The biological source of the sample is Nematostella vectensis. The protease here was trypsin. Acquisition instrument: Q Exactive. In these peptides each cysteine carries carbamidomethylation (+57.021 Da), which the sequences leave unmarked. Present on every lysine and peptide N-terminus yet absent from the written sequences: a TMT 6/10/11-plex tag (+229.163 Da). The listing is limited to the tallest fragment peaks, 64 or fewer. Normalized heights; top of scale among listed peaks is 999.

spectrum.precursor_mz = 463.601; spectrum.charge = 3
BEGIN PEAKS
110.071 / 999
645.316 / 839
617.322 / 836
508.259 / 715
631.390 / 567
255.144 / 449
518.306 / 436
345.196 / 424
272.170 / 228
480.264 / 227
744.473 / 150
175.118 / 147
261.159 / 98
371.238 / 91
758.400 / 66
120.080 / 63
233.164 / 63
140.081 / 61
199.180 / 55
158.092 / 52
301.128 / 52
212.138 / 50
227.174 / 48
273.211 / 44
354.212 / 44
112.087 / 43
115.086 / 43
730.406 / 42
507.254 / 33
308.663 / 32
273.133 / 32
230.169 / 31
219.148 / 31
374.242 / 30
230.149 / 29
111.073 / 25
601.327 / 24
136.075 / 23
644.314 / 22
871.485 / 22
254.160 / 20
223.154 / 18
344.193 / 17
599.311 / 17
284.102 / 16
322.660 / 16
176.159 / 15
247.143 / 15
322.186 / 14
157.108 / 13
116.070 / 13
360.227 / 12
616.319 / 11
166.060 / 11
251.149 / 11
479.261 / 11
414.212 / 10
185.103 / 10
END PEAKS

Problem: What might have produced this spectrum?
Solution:
#1 DYHILFVPR, probability 99%

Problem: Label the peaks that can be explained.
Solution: 110.071 = H immonium, 111.073 = H immonium+i, 112.087 = R-NH3 immonium, 120.080 = F immonium, 136.075 = Y immonium, 157.108 = y1-H2O, 158.092 = y1-NH3, 175.118 = y1, 199.180 = int. IL-CO, 219.148 = int. FV-CO, 223.154 = int. HI-CO, 227.174 = int. IL, 230.169 = whole tag, 233.164 = int. LF-CO, 247.143 = int. FV, 251.149 = int. HI, 254.160 = y2-H2O, 255.144 = y2-NH3, 261.159 = int. LF, 272.170 = y2, 273.133 = int. YH-CO, 301.128 = int. YH, 344.193 = int. FVP, 345.196 = b1, 354.212 = y3-NH3, 360.227 = int. LFV, 371.238 = y3, 374.242 = int. ILF, 414.212 = int. YHI, 480.264 = a2, 508.259 = b2, 518.306 = y4, 617.322 = a3, 631.390 = y5, 645.316 = b3, 730.406 = a4, 744.473 = y6, 758.400 = b4, 871.485 = b5

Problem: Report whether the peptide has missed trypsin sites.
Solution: The peptide contains none.

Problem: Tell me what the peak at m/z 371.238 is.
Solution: The ion y3 accounts for m/z 371.238: the last 3 residues (VPR), charge 1+.